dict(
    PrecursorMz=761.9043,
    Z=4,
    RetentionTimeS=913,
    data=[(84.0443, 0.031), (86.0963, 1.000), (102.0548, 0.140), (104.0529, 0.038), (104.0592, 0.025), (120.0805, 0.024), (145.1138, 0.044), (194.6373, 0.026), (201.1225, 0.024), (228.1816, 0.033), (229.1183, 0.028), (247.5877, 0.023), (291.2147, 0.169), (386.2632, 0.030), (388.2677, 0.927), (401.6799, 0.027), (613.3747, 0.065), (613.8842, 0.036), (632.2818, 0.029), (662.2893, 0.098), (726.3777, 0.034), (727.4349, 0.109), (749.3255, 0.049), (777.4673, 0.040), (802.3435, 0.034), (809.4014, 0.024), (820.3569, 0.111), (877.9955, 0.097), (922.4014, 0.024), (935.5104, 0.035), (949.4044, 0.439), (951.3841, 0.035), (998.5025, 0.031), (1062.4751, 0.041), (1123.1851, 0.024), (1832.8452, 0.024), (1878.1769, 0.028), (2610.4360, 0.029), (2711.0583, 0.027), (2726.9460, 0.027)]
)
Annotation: y1 +K(itraq4) = 291.2147, y2 +P = 388.2677, y2++ = 194.6373, y9++ = 613.3747, y11++ +LD = 727.4349, y14++ +SDV = 877.9955, y15++ +D = 935.5104, b4 = 662.2893, b5 +S = 749.3255, b6 +A = 820.3569, b7 +E = 949.4044, b8 +I = 1062.4751, b6-H2O = 802.3435, LD-CO internal = 201.1225, LD internal = 229.1183, E-H2O immonium = 84.0443, L/I immonium = 86.0963, E immonium = 102.0548, M immonium = 104.0529
Ranked matches:
#1 (itraq4)-IC(cam)EDSAEILDSDVLDRPLNIMIPK(itraq4): 0.90
PTMs: an iTRAQ 4-plex tag on the N-terminus, carbamidomethylation on C2 and an iTRAQ 4-plex tag on K24
Chemical formula: C126[13C]6H222N32[15N]2O43S2
Theoretical neutral mass: 3043.5813 Da
Error: +2.2 ppm
Explained intensity: 85%
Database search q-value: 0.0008
Measured neutral mass: 3043.588 Da
Residues the ladder does not order: I1-D4, S11-V13, L14-D15, R16-I22

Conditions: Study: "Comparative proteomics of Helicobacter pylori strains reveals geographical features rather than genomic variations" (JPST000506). Experimental condition: organism: Helicobacter pylori. Peptides were produced with trypsin as the protease.